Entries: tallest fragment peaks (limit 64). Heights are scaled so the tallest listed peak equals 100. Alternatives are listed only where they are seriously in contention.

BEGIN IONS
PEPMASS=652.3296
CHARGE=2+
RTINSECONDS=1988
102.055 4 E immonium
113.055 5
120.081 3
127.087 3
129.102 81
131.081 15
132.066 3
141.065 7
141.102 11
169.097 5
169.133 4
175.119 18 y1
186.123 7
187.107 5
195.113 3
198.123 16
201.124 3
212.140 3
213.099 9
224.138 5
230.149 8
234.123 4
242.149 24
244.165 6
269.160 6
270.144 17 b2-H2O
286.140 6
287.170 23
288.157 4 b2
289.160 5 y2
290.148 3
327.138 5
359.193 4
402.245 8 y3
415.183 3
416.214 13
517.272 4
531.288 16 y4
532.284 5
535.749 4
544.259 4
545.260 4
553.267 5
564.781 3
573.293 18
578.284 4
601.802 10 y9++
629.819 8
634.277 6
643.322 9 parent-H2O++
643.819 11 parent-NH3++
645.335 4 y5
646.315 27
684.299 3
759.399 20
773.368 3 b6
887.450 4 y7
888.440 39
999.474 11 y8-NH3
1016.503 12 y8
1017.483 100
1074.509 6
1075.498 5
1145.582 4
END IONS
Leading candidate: TK[Carboxymethyl]EEINELNR
P(correct): 75%
Alternatives: another sequence or form (25%)
Observed mass: 1302.645 Da

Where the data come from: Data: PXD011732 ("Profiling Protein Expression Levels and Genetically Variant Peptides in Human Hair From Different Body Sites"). Sample origin: Homo sapiens. The sample was digested using trypsin. The fragmentation method was HCD, and the measurements were made on Q Exactive.